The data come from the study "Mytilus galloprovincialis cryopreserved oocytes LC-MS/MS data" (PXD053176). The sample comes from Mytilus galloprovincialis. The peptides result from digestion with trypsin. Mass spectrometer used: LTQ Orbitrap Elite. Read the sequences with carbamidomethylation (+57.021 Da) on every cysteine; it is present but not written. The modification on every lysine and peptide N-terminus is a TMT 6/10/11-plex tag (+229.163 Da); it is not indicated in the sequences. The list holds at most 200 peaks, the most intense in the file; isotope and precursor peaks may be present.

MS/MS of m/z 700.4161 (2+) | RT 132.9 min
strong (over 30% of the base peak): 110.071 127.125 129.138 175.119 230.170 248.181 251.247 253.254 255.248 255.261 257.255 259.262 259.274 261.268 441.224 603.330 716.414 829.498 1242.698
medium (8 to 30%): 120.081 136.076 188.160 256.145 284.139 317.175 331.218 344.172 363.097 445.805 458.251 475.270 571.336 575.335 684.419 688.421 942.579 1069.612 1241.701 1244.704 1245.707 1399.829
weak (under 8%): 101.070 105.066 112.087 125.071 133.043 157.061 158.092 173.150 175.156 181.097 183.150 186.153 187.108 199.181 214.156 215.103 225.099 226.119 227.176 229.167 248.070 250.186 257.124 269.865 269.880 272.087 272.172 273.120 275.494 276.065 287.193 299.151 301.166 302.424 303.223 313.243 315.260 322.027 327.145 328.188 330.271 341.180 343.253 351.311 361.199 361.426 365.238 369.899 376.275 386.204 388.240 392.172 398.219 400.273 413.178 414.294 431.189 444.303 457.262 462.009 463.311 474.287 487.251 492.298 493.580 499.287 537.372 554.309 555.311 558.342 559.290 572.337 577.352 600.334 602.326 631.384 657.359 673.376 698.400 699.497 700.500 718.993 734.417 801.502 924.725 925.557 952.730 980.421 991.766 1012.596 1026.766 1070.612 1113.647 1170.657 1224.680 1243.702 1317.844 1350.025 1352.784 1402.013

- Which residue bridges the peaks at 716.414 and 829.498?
  The difference is 113.084, which corresponds to leucine or isoleucine (L/I), residue mass 113.084.

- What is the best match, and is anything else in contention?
  1) TGSQIILPWR | 99%

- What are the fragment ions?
  - y1, 175.12
- y2, 361.20
- y3, 458.25
- y4, 571.34
- y5, 684.42
- y7, 925.56
- y8, 1012.60
- y9, 1069.61
- b1, 331.22
- b2, 388.24
- b3, 475.27
- b4, 603.33
- b5, 716.41
- b6, 829.50
- b7, 942.58
- y1-NH3, 158.09
- y2-NH3, 344.17
- y3-NH3, 441.22
- y4-NH3, 554.31
- b3-H2O, 457.26
- b5-H2O, 698.40
- a1, 303.22
- a4, 575.34
- a5, 688.42
- a6, 801.50
- prec, 1399.83
- int GSQ, 273.12
- int GSQI, 386.20
- imm Q, 101.07
- imm R-NH3, 112.09
- cleaved tag, 230.17
- reporter, 127.13
- reporter, 129.14
- y4-NH3 13C, 555.31
- y4 13C, 572.34
- y9 13C, 1070.61